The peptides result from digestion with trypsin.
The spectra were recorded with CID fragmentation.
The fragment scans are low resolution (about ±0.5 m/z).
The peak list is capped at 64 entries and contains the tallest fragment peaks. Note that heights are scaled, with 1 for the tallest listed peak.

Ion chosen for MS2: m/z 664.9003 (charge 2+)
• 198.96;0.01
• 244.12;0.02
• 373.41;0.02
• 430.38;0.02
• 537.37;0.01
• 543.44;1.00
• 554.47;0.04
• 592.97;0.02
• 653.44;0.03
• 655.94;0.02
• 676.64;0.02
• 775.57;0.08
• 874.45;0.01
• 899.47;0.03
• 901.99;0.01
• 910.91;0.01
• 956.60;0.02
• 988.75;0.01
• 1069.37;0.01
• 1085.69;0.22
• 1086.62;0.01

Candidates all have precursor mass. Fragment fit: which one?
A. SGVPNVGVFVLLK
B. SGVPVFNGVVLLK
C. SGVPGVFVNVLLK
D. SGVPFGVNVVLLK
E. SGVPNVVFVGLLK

(E)

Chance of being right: 0.99
Annotation: 373.41 (y3 +LLK), 430.38 (y4 +G), 775.57 (y7 +VFV), 1085.69 (y10 +PNV), 543.44 (y10(2+)), 592.97 (y11(2+) +V), 244.12 (b3 +SGV), 554.47 (b6 +PNV), 653.44 (b7 +V), 899.47 (b9 +FV), 956.60 (b10 +G), 655.94 (precursor-18(2+)), 1086.62 (y10 13C)